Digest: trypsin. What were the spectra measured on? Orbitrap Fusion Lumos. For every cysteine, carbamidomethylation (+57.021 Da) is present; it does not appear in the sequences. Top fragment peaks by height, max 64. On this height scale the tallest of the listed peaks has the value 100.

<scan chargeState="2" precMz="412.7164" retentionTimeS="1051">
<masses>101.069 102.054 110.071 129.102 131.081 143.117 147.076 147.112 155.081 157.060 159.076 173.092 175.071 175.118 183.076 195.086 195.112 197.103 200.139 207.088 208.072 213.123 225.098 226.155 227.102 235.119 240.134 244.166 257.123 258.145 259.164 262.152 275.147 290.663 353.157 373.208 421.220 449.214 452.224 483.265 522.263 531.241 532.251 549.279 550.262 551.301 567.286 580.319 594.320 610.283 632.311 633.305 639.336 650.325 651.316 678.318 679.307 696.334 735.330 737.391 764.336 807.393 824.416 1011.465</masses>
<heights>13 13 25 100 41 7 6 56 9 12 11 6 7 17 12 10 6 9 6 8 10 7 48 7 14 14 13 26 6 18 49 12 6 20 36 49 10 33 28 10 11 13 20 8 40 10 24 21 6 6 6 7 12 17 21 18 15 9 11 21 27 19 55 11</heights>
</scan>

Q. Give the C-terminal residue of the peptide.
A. Lysine [K].

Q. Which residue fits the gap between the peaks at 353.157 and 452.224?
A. Measured gap 99.067 versus residue mass 99.068: a match to valine (V).

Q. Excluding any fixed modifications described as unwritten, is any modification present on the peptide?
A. Nope.

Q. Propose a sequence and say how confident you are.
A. SHQVPEK
Match probability: 0.99

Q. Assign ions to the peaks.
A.
immonium E 102.054
immonium H 110.071
y1-H2O 129.102
y1 147.112
a2 197.103
b2-H2O 207.088
b2 225.098
y2-H2O 258.145
b3 353.157
y3 373.208
b4 452.224
b5-NH3 532.251
b5 549.279
a6 650.325
b6 678.318
y6 737.391

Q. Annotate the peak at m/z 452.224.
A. The peak at m/z 452.224 belongs to b4, i.e. the first 4 residues (SHQV), charge 1+.

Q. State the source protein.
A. Cilia- and flagella-associated protein 45 (g.23216, A0A1B6F740, Cuerna arida), residues 248 to 254.

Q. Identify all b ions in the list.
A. b2, b3, b4, b5 and b6.